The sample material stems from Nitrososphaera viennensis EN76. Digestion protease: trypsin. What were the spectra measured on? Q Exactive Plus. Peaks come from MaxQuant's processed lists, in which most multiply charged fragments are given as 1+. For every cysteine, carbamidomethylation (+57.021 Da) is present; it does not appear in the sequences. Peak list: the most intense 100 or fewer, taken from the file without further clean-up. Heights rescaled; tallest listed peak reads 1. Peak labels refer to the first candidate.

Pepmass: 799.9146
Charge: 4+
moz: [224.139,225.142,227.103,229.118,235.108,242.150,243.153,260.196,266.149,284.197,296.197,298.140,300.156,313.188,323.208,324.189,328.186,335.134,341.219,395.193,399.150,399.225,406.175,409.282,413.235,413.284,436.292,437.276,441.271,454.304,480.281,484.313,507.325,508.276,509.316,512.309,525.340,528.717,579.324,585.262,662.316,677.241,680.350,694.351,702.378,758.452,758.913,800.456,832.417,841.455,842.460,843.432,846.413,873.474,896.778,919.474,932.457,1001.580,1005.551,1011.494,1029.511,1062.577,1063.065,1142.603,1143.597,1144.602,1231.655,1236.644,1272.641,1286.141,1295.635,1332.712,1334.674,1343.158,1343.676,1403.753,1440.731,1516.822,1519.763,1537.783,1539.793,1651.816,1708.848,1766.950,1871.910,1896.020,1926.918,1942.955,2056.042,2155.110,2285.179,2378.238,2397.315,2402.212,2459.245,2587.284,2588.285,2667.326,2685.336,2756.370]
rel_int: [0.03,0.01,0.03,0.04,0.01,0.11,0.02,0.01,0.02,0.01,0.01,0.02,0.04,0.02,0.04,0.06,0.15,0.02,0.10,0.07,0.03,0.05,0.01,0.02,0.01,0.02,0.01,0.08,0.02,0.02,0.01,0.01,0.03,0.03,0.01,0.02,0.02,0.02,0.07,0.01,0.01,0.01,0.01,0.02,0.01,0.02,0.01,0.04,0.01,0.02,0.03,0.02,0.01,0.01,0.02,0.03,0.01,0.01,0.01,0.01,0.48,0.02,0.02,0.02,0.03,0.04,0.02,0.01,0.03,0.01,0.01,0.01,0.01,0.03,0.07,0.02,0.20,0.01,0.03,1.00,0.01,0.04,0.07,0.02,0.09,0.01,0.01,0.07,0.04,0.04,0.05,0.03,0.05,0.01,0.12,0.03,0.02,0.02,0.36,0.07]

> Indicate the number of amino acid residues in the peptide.
Residues: 29.

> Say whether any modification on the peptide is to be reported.
None.

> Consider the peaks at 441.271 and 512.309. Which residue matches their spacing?
That is a gap of 71.038, so it matches alanine (A) (residue mass 71.037).

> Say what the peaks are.
mz,ion
260.20,y2 +LK
758.45,y7
873.47,y8 +D
1001.58,y9 +K
1231.66,y11 +TE
1332.71,y12 +T
1403.75,y13 +A
702.38,y13 2+
1516.82,y14 +I
758.91,y14 2+
1766.95,y16 +HI
1896.02,y17 +E
1062.58,y19 2+ +DI
2402.21,y21 +DY
2459.25,y22 +G
2685.34,y24 +PE
1343.16,y24 2+
2756.37,y25 +A
919.47,y25 3+
328.19,b3 +LVD
441.27,b4 +I
512.31,b5 +A
1286.14,y23-NH3 2+
2667.33,y24-H2O
1334.67,y24-NH3 2+
484.31,a5
298.14,int(APE)
300.16,int(DIA)
313.19,int(AQL)
399.15,int(PEGD)
399.23,int(VDIA)
677.24,int(PEGDYD)

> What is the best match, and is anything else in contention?
LVDIAPEGDYDIEHIIATTEKDGNKAQLK (prob. 0.98)

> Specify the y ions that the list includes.
y2, y7, y8, y9, y11, y12, y13, y14, y16, y17, y19, y21, y22, y24 and y25.

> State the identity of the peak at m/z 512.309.
At m/z 512.309 the ion is b5, which denotes the first 5 residues (LVDIA), charge 1+.